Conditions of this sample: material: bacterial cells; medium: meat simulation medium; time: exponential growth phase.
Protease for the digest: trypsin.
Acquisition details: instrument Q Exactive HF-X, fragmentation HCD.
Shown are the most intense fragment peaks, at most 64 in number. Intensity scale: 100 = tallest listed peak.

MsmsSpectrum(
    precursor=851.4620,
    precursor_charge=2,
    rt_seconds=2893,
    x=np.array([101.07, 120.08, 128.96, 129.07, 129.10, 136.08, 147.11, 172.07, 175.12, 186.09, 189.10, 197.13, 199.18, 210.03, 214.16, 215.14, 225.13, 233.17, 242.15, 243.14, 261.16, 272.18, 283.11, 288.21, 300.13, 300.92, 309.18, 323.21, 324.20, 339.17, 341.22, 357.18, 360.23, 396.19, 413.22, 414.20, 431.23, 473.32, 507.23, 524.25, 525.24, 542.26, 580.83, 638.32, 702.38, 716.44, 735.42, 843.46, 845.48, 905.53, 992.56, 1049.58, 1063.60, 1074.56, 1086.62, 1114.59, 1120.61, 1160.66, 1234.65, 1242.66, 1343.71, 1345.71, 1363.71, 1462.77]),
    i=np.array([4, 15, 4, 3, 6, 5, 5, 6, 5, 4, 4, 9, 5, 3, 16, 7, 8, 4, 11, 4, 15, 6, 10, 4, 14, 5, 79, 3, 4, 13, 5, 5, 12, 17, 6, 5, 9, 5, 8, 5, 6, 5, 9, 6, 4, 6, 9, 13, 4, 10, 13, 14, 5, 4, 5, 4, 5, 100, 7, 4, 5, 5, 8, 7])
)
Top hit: ELNGQPASGLGYQVLR
ID confidence: near certain, 99%
Modifications: none
Elemental formula: C74H120N22O24
Calculated mass: 1700.8846 Da
Mass error: +14.6 ppm
Explained intensity: 43%
Backbone bonds with an ion: 10 of 15
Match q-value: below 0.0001
Protein: RNA-binding transcriptional accessory protein (KII88_06295, A0AB35FZN1)
Position in protein: 262-277
Measured neutral mass: 1700.909 Da
Stretches of unproven order: E1-L2, G9-L10, G11-V14
Explained peaks:
- 101.07: imm. Q
- 136.08: imm. Y
- 175.12: y_1
- 215.14: a_2
- 225.13: b_2-18
- 243.14: b_2
- 288.21: y_2
- 300.13: internal-NGQ
- 339.17: b_3-18
- 341.22: internal-QVL
- 357.18: b_3
- 396.19: b_4-18
- 413.22: internal-LNGQ
- 414.20: b_4
- 524.25: b_5-18
- 525.24: b_5-17
- 542.26: b_5
- 580.83: y_11^2
- 735.42: y_6
- 905.53: y_8
- 992.56: y_9
- 1063.60: y_10
- 1160.66: y_11